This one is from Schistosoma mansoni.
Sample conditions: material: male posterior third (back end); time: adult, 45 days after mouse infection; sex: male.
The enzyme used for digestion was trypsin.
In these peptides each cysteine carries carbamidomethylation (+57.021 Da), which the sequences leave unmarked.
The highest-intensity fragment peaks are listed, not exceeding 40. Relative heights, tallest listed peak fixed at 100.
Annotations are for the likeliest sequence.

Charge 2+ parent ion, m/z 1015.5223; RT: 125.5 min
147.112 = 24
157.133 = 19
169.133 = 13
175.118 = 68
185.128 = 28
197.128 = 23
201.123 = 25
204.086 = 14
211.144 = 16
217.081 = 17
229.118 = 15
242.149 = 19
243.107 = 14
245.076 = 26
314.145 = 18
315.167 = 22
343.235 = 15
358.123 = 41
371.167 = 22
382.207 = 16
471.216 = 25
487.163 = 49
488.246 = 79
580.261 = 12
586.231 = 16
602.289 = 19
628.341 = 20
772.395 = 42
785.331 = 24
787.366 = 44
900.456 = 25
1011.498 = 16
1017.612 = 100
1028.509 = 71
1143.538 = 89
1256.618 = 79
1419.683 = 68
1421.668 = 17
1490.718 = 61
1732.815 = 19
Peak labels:
y1: 175.118
y4: 488.246
y5: 602.289
y7: 787.366
y8: 900.456
y9: 1028.509
y10: 1143.538
y11: 1256.618
y12: 1419.683
y13: 1490.718
y16: 1732.815
b2: 185.128
y4-17: 471.216
a2: 157.133
internal LD-28: 201.123
internal SE: 217.081
internal LD: 229.118
internal QL: 242.149
internal GGQ: 243.107
internal GGQA: 314.145
Candidate peptides:
#1 ALLGGQAYLDQLNANPSER | confident
Modified residues: none
Chemical formula: C87H140N26O30
Precursor error: +3.5 ppm
Bonds covered: 12 of 18
Order not shown by the fragments: A1-L2, G4-Q6, N13-A14, P16-E18